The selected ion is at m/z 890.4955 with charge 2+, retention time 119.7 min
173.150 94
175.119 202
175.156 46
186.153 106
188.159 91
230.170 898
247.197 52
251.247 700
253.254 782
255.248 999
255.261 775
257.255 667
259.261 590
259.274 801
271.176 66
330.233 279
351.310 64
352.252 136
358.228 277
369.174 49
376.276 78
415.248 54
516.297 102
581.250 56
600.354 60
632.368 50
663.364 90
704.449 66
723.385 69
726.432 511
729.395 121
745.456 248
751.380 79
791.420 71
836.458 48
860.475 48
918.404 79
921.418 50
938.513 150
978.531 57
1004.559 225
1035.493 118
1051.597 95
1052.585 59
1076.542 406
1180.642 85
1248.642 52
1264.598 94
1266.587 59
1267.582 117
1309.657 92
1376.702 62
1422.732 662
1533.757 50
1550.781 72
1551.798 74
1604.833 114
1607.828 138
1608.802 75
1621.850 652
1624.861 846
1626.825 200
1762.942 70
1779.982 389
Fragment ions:
376.276	y1
704.449	y4
938.513	y6
1051.597	y7
1180.642	y8
358.228	b1
600.354	b3
729.395	b4
1076.542	b7
330.233	a1
1779.982	parent
230.170	cleaved tag
Putative peptide: [TMT6plex]-QLEEIPDSLQK[TMT6plex] plus a sodium ion in place of a proton (+21.982 Da), site not determined
Match confidence: uncertain
Measured neutral mass: 1778.976 Da

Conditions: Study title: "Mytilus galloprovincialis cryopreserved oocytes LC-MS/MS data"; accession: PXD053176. Sample organism: Mytilus galloprovincialis. Sample conditions: material: oocytes; multiplexed conditions: seawater control, DMSO 1.5 M, ethylene glycol 1.5 M, each cryoprotectant with flash freezing or monitored slow freezing; fraction: 3. Proteolysis: trypsin. Instrument for these spectra: LTQ Orbitrap Elite.